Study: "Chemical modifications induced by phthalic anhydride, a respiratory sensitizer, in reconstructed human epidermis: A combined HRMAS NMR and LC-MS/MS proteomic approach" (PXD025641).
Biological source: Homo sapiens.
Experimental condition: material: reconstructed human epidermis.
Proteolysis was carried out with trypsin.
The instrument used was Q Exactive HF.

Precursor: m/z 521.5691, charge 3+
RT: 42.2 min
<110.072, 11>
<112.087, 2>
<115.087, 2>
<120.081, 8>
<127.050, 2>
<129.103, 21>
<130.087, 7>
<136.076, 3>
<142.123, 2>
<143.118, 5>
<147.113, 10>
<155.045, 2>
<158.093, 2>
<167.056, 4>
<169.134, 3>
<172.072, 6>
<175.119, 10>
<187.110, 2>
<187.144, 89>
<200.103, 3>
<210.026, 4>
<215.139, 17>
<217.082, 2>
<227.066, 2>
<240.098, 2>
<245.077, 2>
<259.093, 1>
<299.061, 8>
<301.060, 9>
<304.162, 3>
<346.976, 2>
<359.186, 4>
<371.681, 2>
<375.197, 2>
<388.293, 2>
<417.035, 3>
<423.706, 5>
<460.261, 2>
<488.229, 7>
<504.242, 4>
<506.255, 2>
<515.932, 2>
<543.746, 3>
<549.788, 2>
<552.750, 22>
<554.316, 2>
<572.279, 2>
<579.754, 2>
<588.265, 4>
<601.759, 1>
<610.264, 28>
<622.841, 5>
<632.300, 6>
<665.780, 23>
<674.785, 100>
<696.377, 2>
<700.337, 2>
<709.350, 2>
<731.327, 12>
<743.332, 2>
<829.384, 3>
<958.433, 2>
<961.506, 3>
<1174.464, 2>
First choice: TLEDEEEQERER
Certainty: almost certain
Alternatives: none found
PTMs: none; Molecular formula: C61H99N19O29; Calculated monoisotopic mass: 1561.6856 Da; Intensity explained: 68%; Bond coverage: 10 of 11; Observed mass: 1561.685 Da; Order not shown by the fragments: Q8-E9
Peak annotations:
<110.072, 11> = ?
<112.087, 2> = immonium R-NH3
<115.087, 2> = ?
<120.081, 8> = ?
<127.050, 2> = ?
<129.103, 21> = ?
<130.087, 7> = ?
<136.076, 3> = ?
<142.123, 2> = ?
<143.118, 5> = ?
<147.113, 10> = ?
<155.045, 2> = ?
<158.093, 2> = y1-NH3
<167.056, 4> = ?
<169.134, 3> = ?
<172.072, 6> = ?
<175.119, 10> = y1
<187.110, 2> = ?
<187.144, 89> = a2
<200.103, 3> = ?
<210.026, 4> = ?
<215.139, 17> = b2
<217.082, 2> = int ED-CO
<227.066, 2> = int ED-H2O
<240.098, 2> = ?
<245.077, 2> = int ED
<259.093, 1> = int EE
<299.061, 8> = ?
<301.060, 9> = ?
<304.162, 3> = y2
<346.976, 2> = ?
<359.186, 4> = y5++
<371.681, 2> = ?
<375.197, 2> = ?
<388.293, 2> = ?
<417.035, 3> = ?
<423.706, 5> = y6++
<460.261, 2> = y3
<488.229, 7> = y7++
<504.242, 4> = ?
<506.255, 2> = ?
<515.932, 2> = ?
<543.746, 3> = y8-H2O++
<549.788, 2> = ?
<552.750, 22> = y8++
<554.316, 2> = ?
<572.279, 2> = y4-NH3
<579.754, 2> = ?
<588.265, 4> = ?
<601.759, 1> = ?
<610.264, 28> = y9++
<622.841, 5> = ?
<632.300, 6> = ?
<665.780, 23> = y10-H2O++
<674.785, 100> = y10++
<696.377, 2> = ?
<700.337, 2> = y5-NH3
<709.350, 2> = ?
<731.327, 12> = y11++
<743.332, 2> = ?
<829.384, 3> = y6-NH3
<958.433, 2> = ?
<961.506, 3> = ?
<1174.464, 2> = ?